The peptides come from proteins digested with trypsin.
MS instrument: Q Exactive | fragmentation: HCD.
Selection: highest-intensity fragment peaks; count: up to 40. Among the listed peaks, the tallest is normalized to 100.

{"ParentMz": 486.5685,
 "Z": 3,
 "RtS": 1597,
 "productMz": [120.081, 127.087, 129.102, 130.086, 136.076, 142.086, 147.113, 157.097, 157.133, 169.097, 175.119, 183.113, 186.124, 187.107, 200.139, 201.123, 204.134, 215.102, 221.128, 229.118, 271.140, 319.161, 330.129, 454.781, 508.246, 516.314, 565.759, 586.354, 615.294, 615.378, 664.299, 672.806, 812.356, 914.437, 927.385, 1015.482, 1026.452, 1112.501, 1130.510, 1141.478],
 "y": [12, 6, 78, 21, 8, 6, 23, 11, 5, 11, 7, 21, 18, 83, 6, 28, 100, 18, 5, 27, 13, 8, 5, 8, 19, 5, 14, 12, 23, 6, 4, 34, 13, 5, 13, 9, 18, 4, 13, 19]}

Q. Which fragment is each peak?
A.
120.081: imm F
129.102: y1-H2O
130.086: y1-NH3
136.076: imm Y
147.113: y1
186.124: y2-H2O
187.107: y2-NH3
201.123: a2
204.134: y2
215.102: internal DV
229.118: b2
319.161: y3
330.129: internal DVD
508.246: y8++
565.759: y9++
615.294: y10++
664.299: y11-NH3++
672.806: y11++
914.437: y7
1015.482: y8
1112.501: y9-H2O
1130.510: y9

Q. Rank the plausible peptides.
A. IDVDTFREYDGK - 0.99

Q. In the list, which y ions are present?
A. y1, y2, y3, y7, y8, y9, y10 and y11.

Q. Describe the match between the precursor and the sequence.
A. Calculated m/z 486.5684 implies an error of +0.2 ppm.